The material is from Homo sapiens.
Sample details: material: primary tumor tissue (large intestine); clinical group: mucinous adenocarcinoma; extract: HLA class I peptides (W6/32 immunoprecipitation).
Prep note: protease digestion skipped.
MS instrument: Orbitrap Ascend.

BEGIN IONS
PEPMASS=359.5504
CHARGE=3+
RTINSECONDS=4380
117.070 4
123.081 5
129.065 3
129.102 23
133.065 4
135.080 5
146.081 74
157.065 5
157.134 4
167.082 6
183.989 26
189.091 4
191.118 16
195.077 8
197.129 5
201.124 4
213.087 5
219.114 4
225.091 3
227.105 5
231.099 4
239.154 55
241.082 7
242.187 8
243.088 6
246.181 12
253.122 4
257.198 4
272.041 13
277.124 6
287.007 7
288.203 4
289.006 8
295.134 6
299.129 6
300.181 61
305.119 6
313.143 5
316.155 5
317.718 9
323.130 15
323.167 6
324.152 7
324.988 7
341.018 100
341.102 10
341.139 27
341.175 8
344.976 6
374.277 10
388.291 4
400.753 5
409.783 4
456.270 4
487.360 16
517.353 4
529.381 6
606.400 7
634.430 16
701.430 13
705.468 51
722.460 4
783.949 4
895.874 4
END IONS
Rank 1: EEIAFLKKV
Conf.: confident
Close rivals: none
Modified residues: none
Calculated monoisotopic mass: 1075.6277 Da
Explained intensity: 16%
Source protein: Desmin (DES, P17661)
Organism: Homo sapiens
Neutral mass: 1075.629 Da
Order not shown by the fragments: K8-V9
What each peak is: 246.181 = y2, 374.277 = y3, 487.360 = y4, 634.430 = y5, 317.718 = y5++, 705.468 = y6, 409.783 = y7++, 241.082 = b2-H2O, 231.099 = a2